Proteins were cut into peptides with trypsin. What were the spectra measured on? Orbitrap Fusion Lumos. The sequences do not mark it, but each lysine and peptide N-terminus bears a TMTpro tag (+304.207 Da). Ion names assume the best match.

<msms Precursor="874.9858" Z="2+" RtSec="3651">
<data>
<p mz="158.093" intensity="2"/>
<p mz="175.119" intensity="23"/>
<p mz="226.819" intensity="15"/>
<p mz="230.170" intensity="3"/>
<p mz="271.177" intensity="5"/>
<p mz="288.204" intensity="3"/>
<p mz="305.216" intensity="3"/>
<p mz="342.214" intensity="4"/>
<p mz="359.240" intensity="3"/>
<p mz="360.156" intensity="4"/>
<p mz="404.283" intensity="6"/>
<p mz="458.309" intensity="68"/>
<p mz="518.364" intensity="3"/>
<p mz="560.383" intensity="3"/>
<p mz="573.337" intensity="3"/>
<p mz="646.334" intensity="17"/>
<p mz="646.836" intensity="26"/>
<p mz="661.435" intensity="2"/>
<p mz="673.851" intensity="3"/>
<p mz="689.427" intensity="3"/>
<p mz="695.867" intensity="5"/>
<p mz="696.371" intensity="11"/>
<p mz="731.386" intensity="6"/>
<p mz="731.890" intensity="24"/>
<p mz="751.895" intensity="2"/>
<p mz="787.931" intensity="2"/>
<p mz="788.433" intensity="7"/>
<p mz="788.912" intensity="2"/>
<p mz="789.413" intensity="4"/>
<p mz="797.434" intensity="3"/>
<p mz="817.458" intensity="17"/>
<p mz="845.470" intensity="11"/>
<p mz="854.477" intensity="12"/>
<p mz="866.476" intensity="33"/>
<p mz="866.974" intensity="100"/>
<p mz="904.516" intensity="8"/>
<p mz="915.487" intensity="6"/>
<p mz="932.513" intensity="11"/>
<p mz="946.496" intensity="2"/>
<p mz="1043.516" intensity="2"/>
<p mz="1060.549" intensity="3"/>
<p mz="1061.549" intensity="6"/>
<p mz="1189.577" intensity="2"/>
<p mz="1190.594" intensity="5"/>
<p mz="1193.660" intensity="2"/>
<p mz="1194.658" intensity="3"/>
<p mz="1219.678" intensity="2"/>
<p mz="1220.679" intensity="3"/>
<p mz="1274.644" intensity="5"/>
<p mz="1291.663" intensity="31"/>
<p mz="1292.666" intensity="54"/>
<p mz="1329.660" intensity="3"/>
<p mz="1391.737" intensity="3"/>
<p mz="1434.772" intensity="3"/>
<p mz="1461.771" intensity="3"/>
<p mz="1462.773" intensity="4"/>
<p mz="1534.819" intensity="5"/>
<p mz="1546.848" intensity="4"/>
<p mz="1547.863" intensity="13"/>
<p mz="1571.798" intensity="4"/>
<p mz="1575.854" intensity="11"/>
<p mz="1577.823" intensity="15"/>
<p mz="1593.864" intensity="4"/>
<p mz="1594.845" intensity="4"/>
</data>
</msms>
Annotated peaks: y1 +R at 175.119, y2 +L at 288.204, y3 +A at 359.240, y4 +V at 458.309, y5 +D at 573.337, y7 +PF at 817.458, y8 +E at 946.496, y9 +N at 1060.549, y10 +E at 1189.577, b1 +V at 404.283, b2 +R at 560.383, b3 +E at 689.427, b5 +NE at 932.513, b8 +PFD at 1291.663, b8 2+ at 646.334, b9 2+ +V at 695.867, b10 +A at 1461.771, b10 2+ at 731.386, b11 2+ +L at 787.931, y1-NH3 at 158.093, y2-NH3 at 271.177, y3-NH3 at 342.214, y9-NH3 at 1043.516, b5-NH3 at 915.487, b8-NH3 at 1274.644, a3 at 661.435, a5 at 904.516, p-NH3 2+ at 866.476, PFD internal at 360.156, cleaved tag at 305.216, b8 2+ M+1 at 646.836, b10 M+1 at 1462.773
ID: VRENEPFDVALR [firm]
Chemical formula: C71[13C]7H126N20[15N]2O23
Matched intensity: 48%
Cleavages seen: 10 of 11